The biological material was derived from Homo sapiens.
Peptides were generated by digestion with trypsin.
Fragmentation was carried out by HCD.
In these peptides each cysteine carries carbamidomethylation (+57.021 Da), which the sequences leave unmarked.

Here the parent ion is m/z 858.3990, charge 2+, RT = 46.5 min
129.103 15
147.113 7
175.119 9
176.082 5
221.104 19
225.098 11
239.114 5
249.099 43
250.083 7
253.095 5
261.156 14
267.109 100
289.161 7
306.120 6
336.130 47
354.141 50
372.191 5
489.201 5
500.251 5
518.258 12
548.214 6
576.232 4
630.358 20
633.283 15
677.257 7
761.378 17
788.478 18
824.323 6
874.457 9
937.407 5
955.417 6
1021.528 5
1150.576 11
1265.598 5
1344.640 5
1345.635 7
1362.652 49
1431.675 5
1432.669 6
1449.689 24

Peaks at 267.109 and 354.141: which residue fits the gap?
A gap of 87.032 fits serine (S), residue mass 87.032.

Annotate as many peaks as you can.
y(1)-H2O 129.103
y(1) 147.113
internal-HS 225.098
a(2) 239.114
b(2)-H2O 249.099
y(2) 261.156
b(2) 267.109
b(3)-H2O 336.130
b(3) 354.141
y(3)-NH3 372.191
internal-PDEF 489.201
y(4)-H2O 500.251
y(4) 518.258
b(5)-H2O 548.214
y(5) 633.283
b(6)-H2O 677.257
y(6) 761.378
b(7)-H2O 824.323
y(7) 874.457
b(8)-H2O 937.407
b(8) 955.417
y(8) 1021.528
y(9) 1150.576
y(10) 1265.598
y(11)-H2O 1344.640
y(11)-NH3 1345.635
y(11) 1362.652
y(12)-H2O 1431.675
y(12)-NH3 1432.669
y(12) 1449.689

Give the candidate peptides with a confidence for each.
EHSPDEFIKDEQNK 99%